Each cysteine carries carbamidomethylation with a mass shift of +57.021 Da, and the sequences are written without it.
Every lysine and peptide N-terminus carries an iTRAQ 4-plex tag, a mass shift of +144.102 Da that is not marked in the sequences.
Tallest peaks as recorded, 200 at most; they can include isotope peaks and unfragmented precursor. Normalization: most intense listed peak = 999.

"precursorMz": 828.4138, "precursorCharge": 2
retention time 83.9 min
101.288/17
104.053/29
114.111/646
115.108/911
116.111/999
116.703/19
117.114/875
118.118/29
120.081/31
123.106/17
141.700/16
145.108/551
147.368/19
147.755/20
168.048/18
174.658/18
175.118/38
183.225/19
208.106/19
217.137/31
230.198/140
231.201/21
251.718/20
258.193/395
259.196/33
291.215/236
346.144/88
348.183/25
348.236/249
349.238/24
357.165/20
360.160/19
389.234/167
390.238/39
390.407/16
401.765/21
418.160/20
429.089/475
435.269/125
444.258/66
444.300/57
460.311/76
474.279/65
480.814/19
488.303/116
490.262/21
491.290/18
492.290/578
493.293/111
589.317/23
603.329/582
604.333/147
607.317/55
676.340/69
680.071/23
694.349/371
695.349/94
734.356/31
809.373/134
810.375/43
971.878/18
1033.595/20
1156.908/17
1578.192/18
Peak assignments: [(104.053, "Imm-M"), (114.111, "reporter ion"), (115.108, "reporter ion"), (116.111, "reporter ion"), (117.114, "reporter ion"), (118.118, "reporter ion isotope"), (145.108, "intact tag"), (230.198, "a1"), (231.201, "a1 isotope"), (258.193, "b1"), (259.196, "b1 isotope"), (291.215, "y1"), (346.144, "internal MVD"), (348.236, "y2"), (349.238, "y2 isotope"), (360.160, "internal DML"), (389.234, "b2"), (390.238, "b2 isotope"), (435.269, "y3"), (460.311, "a3"), (474.279, "y4-H2O"), (488.303, "b3"), (492.290, "y4"), (493.293, "y4 isotope"), (603.329, "b4"), (604.333, "b4 isotope"), (607.317, "y5"), (676.340, "y6-H2O"), (694.349, "y6"), (695.349, "y6 isotope"), (809.373, "y7"), (810.375, "y7 isotope")]
Best match: IMVDMLDSDGSGK
Match confidence: 99%
PTMs: only the fixed ones
Chemical formula: C63[13C]6H118N16[15N]2O24S2
Calculated monoisotopic mass: 1654.8150 Da
Intensity explained: 87%
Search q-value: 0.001
From protein: Calpain-2 catalytic subunit (CAPN2, P17655)
Measured neutral mass: 1654.813 Da

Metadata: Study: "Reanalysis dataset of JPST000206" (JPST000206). Material from Homo sapiens was analysed. The sample: strain: HCT116; material: cells; extract: IMAC phosphopeptide enrichment; itraq mix: metastatic clone (116, 117) and non-metastatic parent clone (114, 115). Digested with trypsin. The experiment used LTQ Orbitrap Velos as its mass spectrometer.